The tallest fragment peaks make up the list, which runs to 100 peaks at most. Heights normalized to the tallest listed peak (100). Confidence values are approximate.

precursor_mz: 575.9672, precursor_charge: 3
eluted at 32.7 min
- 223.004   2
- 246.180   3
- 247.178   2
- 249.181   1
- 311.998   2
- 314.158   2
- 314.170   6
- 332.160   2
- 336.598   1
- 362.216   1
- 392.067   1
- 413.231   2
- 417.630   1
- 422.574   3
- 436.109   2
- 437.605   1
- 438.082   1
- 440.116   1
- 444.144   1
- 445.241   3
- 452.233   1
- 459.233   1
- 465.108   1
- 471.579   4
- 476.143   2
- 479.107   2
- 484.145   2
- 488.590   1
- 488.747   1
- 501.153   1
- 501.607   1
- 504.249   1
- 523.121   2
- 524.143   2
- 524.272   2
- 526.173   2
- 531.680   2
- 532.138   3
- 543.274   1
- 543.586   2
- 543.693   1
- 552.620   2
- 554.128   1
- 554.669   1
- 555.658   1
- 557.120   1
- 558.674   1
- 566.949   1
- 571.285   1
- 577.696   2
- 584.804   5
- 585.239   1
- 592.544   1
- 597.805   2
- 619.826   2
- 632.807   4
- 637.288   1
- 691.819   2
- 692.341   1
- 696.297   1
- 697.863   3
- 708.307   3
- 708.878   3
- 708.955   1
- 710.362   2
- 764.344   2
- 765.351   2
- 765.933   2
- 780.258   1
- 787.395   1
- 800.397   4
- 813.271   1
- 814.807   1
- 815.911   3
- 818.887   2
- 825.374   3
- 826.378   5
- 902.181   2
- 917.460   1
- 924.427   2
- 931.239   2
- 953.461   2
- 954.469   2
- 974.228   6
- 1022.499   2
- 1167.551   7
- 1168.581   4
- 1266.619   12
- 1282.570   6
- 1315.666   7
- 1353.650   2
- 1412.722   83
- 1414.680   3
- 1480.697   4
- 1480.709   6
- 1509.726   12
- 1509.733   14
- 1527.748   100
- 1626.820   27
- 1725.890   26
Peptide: VVDPFSKKDWYDVK [secure]
Modified residues: none | Elemental formula: C82H120N18O23 | Calculated mass: 1724.8774 Da | Precursor error: +1.4 ppm | Matched intensity: 62%
Ion assignments: y(2) = 246.180, y(4) = 524.272, y(5) = 710.362, y(6) = 825.374, y(7) = 953.461, y(9) = 1168.581, y(9)++ = 584.804, y(10) = 1315.666, y(11) = 1412.722, y(11)+++ = 471.579, y(12) = 1527.748, y(13) = 1626.820, b(3) = 314.170, b(12) = 1480.709, y(5)-H2O = 692.341, y(11)-H2O++ = 697.863, y(12)-H2O = 1509.733, precursor = 1725.890, internal PFS = 332.160

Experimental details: Origin (species): Mus musculus. The enzyme used for digestion was trypsin. Data were collected on timsTOF Pro.